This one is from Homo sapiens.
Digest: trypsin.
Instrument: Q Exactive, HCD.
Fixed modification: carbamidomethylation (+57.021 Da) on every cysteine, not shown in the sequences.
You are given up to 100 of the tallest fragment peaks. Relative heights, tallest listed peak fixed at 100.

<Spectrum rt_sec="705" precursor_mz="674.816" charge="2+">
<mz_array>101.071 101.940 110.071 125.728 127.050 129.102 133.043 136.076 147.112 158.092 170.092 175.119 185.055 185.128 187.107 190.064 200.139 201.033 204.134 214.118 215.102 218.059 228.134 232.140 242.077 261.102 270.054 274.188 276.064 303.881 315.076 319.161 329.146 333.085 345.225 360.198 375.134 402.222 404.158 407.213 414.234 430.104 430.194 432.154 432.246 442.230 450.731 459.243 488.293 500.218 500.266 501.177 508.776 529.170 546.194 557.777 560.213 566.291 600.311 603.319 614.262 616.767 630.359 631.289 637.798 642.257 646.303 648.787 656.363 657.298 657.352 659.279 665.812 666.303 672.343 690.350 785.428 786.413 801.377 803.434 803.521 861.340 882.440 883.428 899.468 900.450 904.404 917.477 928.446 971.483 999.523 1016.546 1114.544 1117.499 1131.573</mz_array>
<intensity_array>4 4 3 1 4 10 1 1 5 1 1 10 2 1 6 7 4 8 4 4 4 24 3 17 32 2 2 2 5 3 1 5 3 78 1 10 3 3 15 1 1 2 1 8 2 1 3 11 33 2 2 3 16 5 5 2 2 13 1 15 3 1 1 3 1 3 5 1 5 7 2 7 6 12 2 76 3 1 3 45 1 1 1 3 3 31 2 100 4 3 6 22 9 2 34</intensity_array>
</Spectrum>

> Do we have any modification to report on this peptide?
No.

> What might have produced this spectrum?
GCDVNLSDKQGR [very high]

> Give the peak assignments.
101.071 imm(Q) | 133.043 imm(C(cam)) | 158.092 y1-17 | 175.119 y1 | 187.107 int. DV-28 | 190.064 a2 | 200.139 int. NL-28 | 214.118 int. VN | 215.102 int. DV | 218.059 b2 | 228.134 int. NL | 232.140 y2 | 276.064 int. CD | 315.076 b3-18 | 329.146 int. DVN | 333.085 b3 | 360.198 y3 | 375.134 int. CDV | 402.222 y7^2 | 404.158 a4 | 414.234 int. VNLS | 430.194 int. NLSD | 432.154 b4 | 442.230 int. DVNL | 450.731 y8-17^2 | 459.243 y8^2 | 488.293 y4 | 500.266 y9-17^2 | 508.776 y9^2 | 529.170 b5-17 | 546.194 b5 | 557.777 y10-17^2 | 566.291 y10^2 | 603.319 y5 | 631.289 a6 | 637.798 y11-17^2 | 642.257 b6-17 | 646.303 y11^2 | 659.279 b6 | 665.812 precursor-18^2 | 666.303 precursor-17^2 | 672.343 y6-18 | 690.350 y6 | 785.428 y7-18 | 786.413 y7-17 | 803.434 y7 | 861.340 b8 | 899.468 y8-18 | 900.450 y8-17 | 917.477 y8 | 999.523 y9-17 | 1016.546 y9 | 1114.544 y10-17 | 1117.499 b10 | 1131.573 y10

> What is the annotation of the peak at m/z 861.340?
Peak m/z 861.340 -> b8: the first 8 residues (GCDVNLSD), charge 1+.

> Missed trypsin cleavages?
Missed sites: 1, after K9.

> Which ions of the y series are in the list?
y1, y2, y3, y4, y5, y6, y7, y8, y9, y10 and y11.